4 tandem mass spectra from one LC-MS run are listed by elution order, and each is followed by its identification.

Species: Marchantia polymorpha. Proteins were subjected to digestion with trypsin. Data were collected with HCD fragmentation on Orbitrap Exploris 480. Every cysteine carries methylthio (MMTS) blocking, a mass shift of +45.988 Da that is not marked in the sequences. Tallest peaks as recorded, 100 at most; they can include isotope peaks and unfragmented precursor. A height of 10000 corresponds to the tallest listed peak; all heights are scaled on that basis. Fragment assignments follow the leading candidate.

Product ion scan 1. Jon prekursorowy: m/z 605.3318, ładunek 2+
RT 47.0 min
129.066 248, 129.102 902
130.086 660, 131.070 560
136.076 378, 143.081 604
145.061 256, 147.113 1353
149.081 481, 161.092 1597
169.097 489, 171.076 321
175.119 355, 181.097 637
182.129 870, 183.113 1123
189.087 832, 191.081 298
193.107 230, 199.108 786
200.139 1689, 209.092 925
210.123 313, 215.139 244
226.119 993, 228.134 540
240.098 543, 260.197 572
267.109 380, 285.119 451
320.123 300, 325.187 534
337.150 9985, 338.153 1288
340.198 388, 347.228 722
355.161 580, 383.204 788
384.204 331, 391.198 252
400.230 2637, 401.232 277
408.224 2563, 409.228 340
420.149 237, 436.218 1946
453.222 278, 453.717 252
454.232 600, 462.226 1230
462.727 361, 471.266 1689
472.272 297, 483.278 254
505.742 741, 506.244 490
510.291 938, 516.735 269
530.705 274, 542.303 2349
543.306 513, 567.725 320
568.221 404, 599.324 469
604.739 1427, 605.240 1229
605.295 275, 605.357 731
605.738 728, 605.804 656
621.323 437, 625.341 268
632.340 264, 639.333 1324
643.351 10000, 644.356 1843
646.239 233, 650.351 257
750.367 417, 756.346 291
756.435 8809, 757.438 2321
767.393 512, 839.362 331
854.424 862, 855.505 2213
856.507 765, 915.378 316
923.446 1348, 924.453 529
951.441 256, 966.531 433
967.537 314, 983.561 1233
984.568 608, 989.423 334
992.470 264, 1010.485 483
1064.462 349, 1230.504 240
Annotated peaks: 175.12 y1 +R; 400.23 y4 +PAG; 471.27 y5 +A; 542.30 y6 +A; 643.35 y7 +T; 756.44 y8 +I; 855.51 y9 +V; 983.56 y10 +Q; 355.16 b3 +EPQ; 454.23 b4 +V; 383.20 y4-NH3; 625.34 y7-H2O; 966.53 y10-NH3; 483.28 y10-H2O^2; 209.09 b2-H2O; 337.15 b3-H2O; 436.22 b4-H2O; 650.35 b6-H2O; 199.11 a2; 129.07 internal-AG; 143.08 internal-AA; 169.10 internal-AP; 200.14 internal-QV-CO; 215.14 internal-IT; 226.12 internal-PQ; 228.13 internal-QV; 325.19 internal-PQV; 338.15 b3-H2O 13C; 384.20 y4-NH3 13C; 401.23 y4 13C; 472.27 y5 13C; 543.31 y6 13C; 644.36 y7 13C; 757.44 y8 13C; 856.51 y9 13C; 967.54 y10-NH3 13C; 984.57 y10 13C
Matches: {"EPQVITAAPAGR": 0.99}

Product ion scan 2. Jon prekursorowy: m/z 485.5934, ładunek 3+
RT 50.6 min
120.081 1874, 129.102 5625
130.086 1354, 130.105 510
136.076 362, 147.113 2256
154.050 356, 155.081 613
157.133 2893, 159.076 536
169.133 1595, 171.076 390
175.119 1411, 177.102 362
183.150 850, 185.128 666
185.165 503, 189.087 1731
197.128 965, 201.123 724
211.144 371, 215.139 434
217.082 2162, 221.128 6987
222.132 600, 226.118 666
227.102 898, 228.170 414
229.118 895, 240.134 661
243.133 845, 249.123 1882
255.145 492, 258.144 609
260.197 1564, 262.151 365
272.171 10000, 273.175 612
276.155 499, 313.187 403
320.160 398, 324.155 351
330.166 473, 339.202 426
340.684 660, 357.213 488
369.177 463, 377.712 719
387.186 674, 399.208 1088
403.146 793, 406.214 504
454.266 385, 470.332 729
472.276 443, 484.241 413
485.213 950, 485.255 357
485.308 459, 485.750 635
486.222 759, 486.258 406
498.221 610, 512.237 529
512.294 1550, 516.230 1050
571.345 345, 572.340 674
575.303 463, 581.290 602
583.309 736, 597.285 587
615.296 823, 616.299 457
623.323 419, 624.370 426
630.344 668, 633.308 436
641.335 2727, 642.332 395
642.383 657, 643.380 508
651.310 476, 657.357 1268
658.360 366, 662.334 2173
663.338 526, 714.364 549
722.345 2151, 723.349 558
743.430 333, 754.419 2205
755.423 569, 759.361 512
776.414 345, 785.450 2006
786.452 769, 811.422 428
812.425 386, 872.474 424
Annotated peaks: 147.11 y1 +K; 260.20 y2 +I; 575.30 y5 +AED; 662.33 y6 +S; 872.47 y8 +PL; 228.17 b2 +VK; 357.21 b3 +E; 454.27 b4 +P; 583.31 b5 +E; 340.68 b6^2 +P; 129.10 y1-H2O; 130.09 y1-NH3; 486.26 y4-H2O; 211.14 b2-NH3; 339.20 b3-H2O; 776.41 b7-NH3; 130.11 y1-H2O 13C; 663.34 y6 13C
Matches: {"VKEPEPLSAEDIK": 0.90}

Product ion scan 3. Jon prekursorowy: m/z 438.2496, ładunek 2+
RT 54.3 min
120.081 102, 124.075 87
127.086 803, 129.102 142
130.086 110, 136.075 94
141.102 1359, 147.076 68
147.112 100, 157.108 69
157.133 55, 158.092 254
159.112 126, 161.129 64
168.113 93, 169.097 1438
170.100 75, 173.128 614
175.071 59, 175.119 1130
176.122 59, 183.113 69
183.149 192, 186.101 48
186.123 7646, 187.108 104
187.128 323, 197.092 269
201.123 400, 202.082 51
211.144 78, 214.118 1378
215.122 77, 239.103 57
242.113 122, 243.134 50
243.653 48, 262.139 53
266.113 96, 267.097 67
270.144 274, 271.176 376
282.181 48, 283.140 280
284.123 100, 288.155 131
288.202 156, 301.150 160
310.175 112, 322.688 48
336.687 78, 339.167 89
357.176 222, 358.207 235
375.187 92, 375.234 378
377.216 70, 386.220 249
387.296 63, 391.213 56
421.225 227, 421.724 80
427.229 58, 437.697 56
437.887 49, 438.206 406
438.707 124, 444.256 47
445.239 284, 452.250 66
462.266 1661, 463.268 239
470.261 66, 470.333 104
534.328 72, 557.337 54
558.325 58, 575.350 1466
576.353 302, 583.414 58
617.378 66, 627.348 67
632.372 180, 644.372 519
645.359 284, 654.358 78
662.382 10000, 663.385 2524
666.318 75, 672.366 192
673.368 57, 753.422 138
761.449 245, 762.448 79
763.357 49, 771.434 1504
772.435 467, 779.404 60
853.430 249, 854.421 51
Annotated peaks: 175.12 y1 +R; 288.20 y2 +L; 375.23 y3 +S; 462.27 y4 +S; 575.35 y5 +L; 662.38 y6 +S; 761.45 y7 +V; 214.12 b2 +NV; 301.15 b3 +S; 157.11 y1-H2O; 158.09 y1-NH3; 271.18 y2-NH3; 358.21 y3-NH3; 444.26 y4-H2O; 445.24 y4-NH3; 557.34 y5-H2O; 558.33 y5-NH3; 644.37 y6-H2O; 645.36 y6-NH3; 322.69 y6-H2O^2; 197.09 b2-NH3; 283.14 b3-H2O; 284.12 b3-NH3; 186.12 a2; 147.08 internal-SS-CO; 159.11 internal-VS-CO; 169.10 internal-VS-H2O; 173.13 internal-SL-CO; 175.07 internal-SS; 183.11 internal-SL-H2O; 187.11 internal-VS; 201.12 internal-SL; 270.14 internal-SLS-H2O; 288.16 internal-SLS; 375.19 internal-SLSS; 170.10 internal-VS-H2O 13C; 176.12 y1 13C; 187.13 a2 13C; 215.12 b2 13C; 463.27 y4 13C; 576.35 y5 13C; 663.39 y6 13C; 762.45 y7 13C
Matches: {"NVSLSSLR": 0.99}

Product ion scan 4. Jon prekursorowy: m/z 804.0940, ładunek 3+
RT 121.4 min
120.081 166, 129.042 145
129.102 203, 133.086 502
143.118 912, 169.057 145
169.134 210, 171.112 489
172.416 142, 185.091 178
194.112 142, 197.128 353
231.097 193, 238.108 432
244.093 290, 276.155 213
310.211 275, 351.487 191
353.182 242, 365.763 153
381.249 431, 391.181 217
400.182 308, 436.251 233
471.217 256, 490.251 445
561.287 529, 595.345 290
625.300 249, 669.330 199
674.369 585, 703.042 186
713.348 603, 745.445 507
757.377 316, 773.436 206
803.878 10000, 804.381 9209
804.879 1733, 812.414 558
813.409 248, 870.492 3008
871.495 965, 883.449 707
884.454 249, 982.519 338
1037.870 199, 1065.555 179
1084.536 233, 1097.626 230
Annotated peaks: 276.16 y2 +EK; 391.18 y3 +D; 490.25 y4 +V; 561.29 y5 +A; 674.37 y6 +L; 773.44 y7 +V; 870.49 y8 +P; 1097.63 y10 +NL; 171.11 b2 +AV; 471.22 b5 +GDQ; 812.41 b8 +VLE; 883.45 b9 +A; 982.52 b10 +V; 129.10 y1-H2O; 1065.56 b11-H2O; 143.12 a2; 169.13 internal-PV-CO; 197.13 internal-PV; 231.10 internal-TE; 244.09 internal-DQ; 310.21 internal-LPV; 381.25 internal-PVLA; 400.18 internal-VGDQ; 595.35 internal-PVLAVD; 871.50 y8 13C; 884.45 b9 13C
Matches: {"AVGDQVLEAVTTENLPVLAVDEK": 0.99}